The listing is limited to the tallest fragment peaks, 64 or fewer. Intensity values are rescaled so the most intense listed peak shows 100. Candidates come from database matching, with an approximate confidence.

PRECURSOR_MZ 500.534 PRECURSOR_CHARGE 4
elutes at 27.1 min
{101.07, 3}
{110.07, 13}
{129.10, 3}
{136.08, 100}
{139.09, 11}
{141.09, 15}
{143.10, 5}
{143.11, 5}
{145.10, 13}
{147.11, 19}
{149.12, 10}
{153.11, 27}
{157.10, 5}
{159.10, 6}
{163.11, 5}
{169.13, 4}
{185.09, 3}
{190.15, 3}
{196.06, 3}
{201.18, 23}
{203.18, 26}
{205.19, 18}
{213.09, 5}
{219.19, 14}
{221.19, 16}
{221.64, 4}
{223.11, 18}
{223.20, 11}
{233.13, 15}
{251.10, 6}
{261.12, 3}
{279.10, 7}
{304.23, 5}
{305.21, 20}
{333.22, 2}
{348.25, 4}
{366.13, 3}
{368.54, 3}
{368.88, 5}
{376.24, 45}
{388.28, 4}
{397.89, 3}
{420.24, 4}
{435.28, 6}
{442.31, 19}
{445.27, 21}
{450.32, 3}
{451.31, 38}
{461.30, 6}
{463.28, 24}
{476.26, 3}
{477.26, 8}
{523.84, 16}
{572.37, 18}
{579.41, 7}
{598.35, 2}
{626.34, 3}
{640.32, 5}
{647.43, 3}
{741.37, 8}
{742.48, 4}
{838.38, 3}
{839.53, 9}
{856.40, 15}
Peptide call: (+304.21)-ASYDDPYK(+304.21)K(+304.21)
Conf.: 0.99
Mods: an iTRAQ 8-plex tag on the N-terminus, an iTRAQ 8-plex tag on K8 and an iTRAQ 8-plex tag on K9
Calculated monoisotopic mass: 1998.1190 Da
Cleavages seen: 8 of 8
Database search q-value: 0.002
Neutral mass: 1998.107 Da
Residues the ladder does not order: none
Assigned peaks:
{101.07, 3} "?"
{110.07, 13} "?"
{129.10, 3} "?"
{136.08, 100} "immonium Y"
{139.09, 11} "?"
{141.09, 15} "?"
{143.10, 5} "?"
{143.11, 5} "?"
{145.10, 13} "?"
{147.11, 19} "?"
{149.12, 10} "?"
{153.11, 27} "?"
{157.10, 5} "?"
{159.10, 6} "?"
{163.11, 5} "?"
{169.13, 4} "?"
{185.09, 3} "?"
{190.15, 3} "?"
{196.06, 3} "?"
{201.18, 23} "?"
{203.18, 26} "?"
{205.19, 18} "?"
{213.09, 5} "?"
{219.19, 14} "?"
{221.19, 16} "?"
{221.64, 4} "?"
{223.11, 18} "internal SY-CO"
{223.20, 11} "?"
{233.13, 15} "?"
{251.10, 6} "internal SY"
{261.12, 3} "?"
{279.10, 7} "internal YD"
{304.23, 5} "?"
{305.21, 20} "intact tag"
{333.22, 2} "?"
{348.25, 4} "a1"
{366.13, 3} "?"
{368.54, 3} "?"
{368.88, 5} "?"
{376.24, 45} "b1"
{388.28, 4} "?"
{397.89, 3} "?"
{420.24, 4} "?"
{435.28, 6} "a2"
{442.31, 19} "y2++"
{445.27, 21} "b2-H2O"
{450.32, 3} "?"
{451.31, 38} "y1"
{461.30, 6} "?"
{463.28, 24} "b2"
{476.26, 3} "?"
{477.26, 8} "?"
{523.84, 16} "y3++"
{572.37, 18} "y4++"
{579.41, 7} "?"
{598.35, 2} "a3"
{626.34, 3} "b3"
{640.32, 5} "?"
{647.43, 3} "?"
{741.37, 8} "b4"
{742.48, 4} "?"
{838.38, 3} "b5-H2O"
{839.53, 9} "?"
{856.40, 15} "b5"

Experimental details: The biological source of the sample is Capra hircus. Conditions of this sample: strain: Anhui white goat; material: ovary; itraq mix: prepubertal and pubertal ovaries. The protease here was trypsin. Data acquired on Q Exactive HF.